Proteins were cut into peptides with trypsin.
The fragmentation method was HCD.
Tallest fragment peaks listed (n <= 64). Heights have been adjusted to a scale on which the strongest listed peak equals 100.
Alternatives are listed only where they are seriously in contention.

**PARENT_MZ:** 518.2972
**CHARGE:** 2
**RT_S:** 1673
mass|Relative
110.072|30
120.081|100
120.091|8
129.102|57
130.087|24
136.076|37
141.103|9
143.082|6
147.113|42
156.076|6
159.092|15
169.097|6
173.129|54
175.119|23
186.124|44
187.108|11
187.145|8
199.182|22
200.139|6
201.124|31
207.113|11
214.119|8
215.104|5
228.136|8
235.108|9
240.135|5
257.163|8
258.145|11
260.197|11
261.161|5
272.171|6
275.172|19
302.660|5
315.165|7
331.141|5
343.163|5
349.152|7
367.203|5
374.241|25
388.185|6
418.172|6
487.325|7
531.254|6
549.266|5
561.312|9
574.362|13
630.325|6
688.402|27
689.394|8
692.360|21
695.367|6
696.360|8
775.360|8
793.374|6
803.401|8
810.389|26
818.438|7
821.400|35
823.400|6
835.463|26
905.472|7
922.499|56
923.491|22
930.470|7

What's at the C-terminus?
It is lysine (K).

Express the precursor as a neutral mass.
1034.580 Da, calculated as (m/z − 1.00728) × 2.

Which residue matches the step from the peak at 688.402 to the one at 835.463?
Taking the difference yields 147.061, in agreement with phenylalanine (F), residue mass 147.068.

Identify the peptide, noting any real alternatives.
ISFNSIVQK - near certain

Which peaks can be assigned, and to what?
- 120.08: F immonium
- 129.10: y1-H2O
- 922.50: y8
- 173.13: a2
- 147.11: y1
- 201.12: b2
- 688.40: y6
- 835.46: y7
- 374.24: y3
- 130.09: y1-NH3
- 275.17: y2
- 574.36: y5
- 258.15: y2-NH3
- 207.11: internal SF-CO
- 235.11: internal SF
- 257.16: y2-H2O
- 228.14: internal VQ
- 905.47: y8-NH3
- 487.33: y4
- 315.17: internal NSI
- 349.15: internal SFN
- 818.44: y7-NH3
- 531.25: b5-H2O
- 200.14: internal VQ-CO
- 549.27: b5
- 331.14: internal SFN-H2O